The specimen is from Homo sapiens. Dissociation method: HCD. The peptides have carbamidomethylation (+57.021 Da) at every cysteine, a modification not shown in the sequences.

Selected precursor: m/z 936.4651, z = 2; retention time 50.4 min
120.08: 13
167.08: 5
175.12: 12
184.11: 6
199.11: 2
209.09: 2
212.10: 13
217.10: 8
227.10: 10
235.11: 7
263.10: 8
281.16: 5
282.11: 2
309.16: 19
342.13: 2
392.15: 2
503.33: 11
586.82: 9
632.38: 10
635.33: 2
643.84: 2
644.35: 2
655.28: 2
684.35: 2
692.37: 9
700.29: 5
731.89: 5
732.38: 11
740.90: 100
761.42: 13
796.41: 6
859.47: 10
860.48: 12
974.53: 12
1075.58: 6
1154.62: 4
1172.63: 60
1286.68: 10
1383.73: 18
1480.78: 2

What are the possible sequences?
1) FDEPPNPTNVEESLKR (confidence 0.99)

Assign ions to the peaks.
120.08 immonium F; 175.12 y1; 184.11 internal PN-CO; 199.11 internal PT; 209.09 internal EP-H2O; 212.10 internal PN; 227.10 internal EP; 235.11 a2; 263.10 b2; 309.16 internal PPN; 342.13 internal DEP; 392.15 b3; 503.33 y4; 586.82 y10^2+; 632.38 y5; 635.33 y11-NH3^2+; 643.84 y11^2+; 644.35 y11^2+ iso1; 692.37 y12^2+; 700.29 b6; 731.89 y13-H2O^2+; 732.38 y13-NH3^2+; 740.90 y13^2+; 761.42 y6; 796.41 y14-H2O^2+; 974.53 y8; 1075.58 y9; 1154.62 y10-H2O; 1172.63 y10; 1286.68 y11; 1383.73 y12; 1480.78 y13

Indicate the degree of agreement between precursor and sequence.
The theoretical m/z is 936.4603, which gives an error of +5.1 ppm.

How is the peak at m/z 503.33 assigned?
Ion y4 is the peak at m/z 503.33: the last 4 residues (SLKR), charge 1+.